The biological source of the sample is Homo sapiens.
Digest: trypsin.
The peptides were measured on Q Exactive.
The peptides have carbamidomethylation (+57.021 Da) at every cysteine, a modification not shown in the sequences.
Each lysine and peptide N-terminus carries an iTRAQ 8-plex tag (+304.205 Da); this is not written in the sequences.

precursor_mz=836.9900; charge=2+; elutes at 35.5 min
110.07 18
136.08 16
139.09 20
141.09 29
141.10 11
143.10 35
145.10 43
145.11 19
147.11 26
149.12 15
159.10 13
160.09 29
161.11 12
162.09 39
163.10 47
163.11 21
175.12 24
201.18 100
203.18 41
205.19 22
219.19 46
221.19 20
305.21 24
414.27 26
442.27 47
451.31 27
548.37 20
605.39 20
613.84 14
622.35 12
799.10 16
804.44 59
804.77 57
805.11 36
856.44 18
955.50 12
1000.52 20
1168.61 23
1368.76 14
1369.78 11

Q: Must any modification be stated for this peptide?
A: No reportable modification.

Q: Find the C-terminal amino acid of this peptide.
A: Lysine, written K.

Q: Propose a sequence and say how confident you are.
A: HWGGNVLGPK
Posterior probability: 99%

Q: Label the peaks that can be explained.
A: y_1+ 451.31, y_2+ 548.37, y_3+ 605.39, b_1+ 442.27, b_5+ 856.44, b_6+ 955.50, a_1+ 414.27, imm(H) 110.07, cleaved tag 305.21